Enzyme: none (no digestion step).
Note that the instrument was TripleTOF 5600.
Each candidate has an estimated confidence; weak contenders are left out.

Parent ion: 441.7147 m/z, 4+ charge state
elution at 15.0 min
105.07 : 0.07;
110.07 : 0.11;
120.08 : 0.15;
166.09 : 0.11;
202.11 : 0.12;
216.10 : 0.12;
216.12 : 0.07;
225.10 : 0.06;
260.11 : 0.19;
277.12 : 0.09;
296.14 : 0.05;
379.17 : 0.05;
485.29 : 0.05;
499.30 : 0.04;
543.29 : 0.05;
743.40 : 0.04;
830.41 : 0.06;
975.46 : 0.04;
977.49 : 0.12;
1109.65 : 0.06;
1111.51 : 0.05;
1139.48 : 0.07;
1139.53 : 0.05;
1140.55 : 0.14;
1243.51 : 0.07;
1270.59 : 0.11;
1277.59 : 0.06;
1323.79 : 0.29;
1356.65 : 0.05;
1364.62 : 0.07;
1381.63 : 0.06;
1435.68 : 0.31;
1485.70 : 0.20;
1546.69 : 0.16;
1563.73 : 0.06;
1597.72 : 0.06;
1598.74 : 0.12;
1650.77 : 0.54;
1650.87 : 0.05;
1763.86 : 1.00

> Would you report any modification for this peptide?
No.

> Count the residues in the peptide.
A total of 14 residues.

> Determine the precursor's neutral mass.
Neutral mass = 4 × (m/z − 1.00728) = 1762.830 Da.

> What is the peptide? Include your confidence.
ISQASHYFERHLEF, probability 99%

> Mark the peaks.
y1 (166.09), y6 (830.41), y7 (977.49), y8 (1140.55), y9 (1277.59), y11 (1435.68), y12 (1563.73), y13 (1650.77), b11 (1356.65), y2-H2O (277.12), y12-NH3 (1546.69), p (1763.86), int(ASH) (296.14), imm H (110.07), imm F (120.08)

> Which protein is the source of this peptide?
Interleukin-2 receptor subunit beta (IL2RB, P14784), residues 154 to 167.

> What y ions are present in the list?
y1, y6, y7, y8, y9, y11, y12 and y13.